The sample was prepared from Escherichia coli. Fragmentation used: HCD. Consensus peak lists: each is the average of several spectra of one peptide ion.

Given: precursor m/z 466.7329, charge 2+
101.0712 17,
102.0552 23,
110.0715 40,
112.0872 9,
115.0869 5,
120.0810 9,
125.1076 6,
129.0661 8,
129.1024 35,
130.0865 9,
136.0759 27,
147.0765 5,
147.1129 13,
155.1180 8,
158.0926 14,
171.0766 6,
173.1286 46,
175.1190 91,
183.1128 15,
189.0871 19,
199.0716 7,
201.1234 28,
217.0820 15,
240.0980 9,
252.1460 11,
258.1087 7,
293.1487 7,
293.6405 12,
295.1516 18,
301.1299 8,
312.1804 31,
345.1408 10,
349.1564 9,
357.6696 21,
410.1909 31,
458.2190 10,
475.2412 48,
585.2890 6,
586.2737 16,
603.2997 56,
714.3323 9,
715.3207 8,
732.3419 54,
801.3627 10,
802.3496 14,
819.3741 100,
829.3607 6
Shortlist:
- LSEQYHR - confident
Modifications: none; Molecular formula: C40H61N13O13; Organism: Escherichia coli; Order not fixed by the main ion series: none
Peaks accounted for:
- immonium Q, 101.0712
- immonium E, 102.0552
- immonium H, 110.0715
- immonium R-NH3, 112.0872
- immonium Y, 136.0759
- y1-NH3, 158.0926
- a2, 173.1286
- y1, 175.1190
- b2-H2O, 183.1128
- internal-SE-CO, 189.0871
- internal-SE-H2O, 199.0716
- b2, 201.1234
- internal-SE, 217.0820
- internal-EQ-H2O, 240.0980
- internal-EQ, 258.1087
- y4-NH3²⁺, 293.6405
- y2-NH3, 295.1516
- internal-YH, 301.1299
- y2, 312.1804
- internal-SEQ, 345.1408
- y5-H2O²⁺, 357.6696
- y6²⁺, 410.1909
- y3, 475.2412
- y4-H2O, 585.2890
- y4-NH3, 586.2737
- y4, 603.2997
- y5-H2O, 714.3323
- y5-NH3, 715.3207
- y5, 732.3419
- y6-H2O, 801.3627
- y6-NH3, 802.3496
- y6, 819.3741